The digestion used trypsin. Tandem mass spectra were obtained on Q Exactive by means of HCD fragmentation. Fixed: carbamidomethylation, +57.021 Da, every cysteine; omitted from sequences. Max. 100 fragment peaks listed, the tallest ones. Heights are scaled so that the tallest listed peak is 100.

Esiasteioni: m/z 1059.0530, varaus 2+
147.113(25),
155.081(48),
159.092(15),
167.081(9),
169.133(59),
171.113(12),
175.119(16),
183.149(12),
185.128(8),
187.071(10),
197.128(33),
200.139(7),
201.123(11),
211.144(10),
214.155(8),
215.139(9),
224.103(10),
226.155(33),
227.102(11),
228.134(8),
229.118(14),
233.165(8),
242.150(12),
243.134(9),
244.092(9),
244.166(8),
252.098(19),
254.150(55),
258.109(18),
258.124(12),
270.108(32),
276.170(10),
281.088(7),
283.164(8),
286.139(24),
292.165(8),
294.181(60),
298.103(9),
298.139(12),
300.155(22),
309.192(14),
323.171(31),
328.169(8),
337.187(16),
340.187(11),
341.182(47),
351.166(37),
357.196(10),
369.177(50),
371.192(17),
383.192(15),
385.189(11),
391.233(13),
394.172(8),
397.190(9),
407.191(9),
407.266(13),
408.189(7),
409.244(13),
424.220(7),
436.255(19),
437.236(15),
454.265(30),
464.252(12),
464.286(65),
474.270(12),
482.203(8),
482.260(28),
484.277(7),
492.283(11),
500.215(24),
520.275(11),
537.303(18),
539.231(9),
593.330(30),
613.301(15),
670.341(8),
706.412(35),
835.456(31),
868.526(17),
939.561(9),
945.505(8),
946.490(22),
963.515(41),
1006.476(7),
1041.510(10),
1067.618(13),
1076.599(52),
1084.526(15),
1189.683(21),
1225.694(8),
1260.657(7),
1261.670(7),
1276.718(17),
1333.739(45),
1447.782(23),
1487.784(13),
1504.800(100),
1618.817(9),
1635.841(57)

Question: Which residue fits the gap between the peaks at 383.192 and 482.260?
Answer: The separation is 99.068, consistent with valine (V) at residue mass 99.068.

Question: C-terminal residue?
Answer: Lysine (K).

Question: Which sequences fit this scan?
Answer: {"LDGPVMGNGSIIQELEGLFK": "high"}

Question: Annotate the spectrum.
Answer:
y1 147.11
y2 294.18
y3 407.27
y4 464.29
y5 593.33
y6 706.41
y7 835.46
y8 963.52
y9 1076.60
y10 1189.68
y11 1276.72
y12 1333.74
y13 1447.78
y14 1504.80
y15 1635.84
b2 229.12
b3 286.14
b4 383.19
b5 482.26
b6 613.30
b11 1041.51
y2-H2O 276.17
y8-H2O 945.51
y8-NH3 946.49
y14-NH3 1487.78
y15-NH3 1618.82
b5-H2O 464.25
a2 201.12
a5 454.27
GP internal 155.08
PV-CO internal 169.13
GL internal 171.11
EG internal 187.07
PV internal 197.13
IQ-CO internal 214.16
EL-CO internal 215.14
IQ internal 242.15
EL internal 243.13
GPV internal 254.15
QE internal 258.11
DGP internal 270.11
LEG internal 300.16
PVM internal 328.17
DGPV internal 369.18
IQE internal 371.19
GPVM internal 385.19
IIQE internal 484.28

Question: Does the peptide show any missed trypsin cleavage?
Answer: Zero missed sites.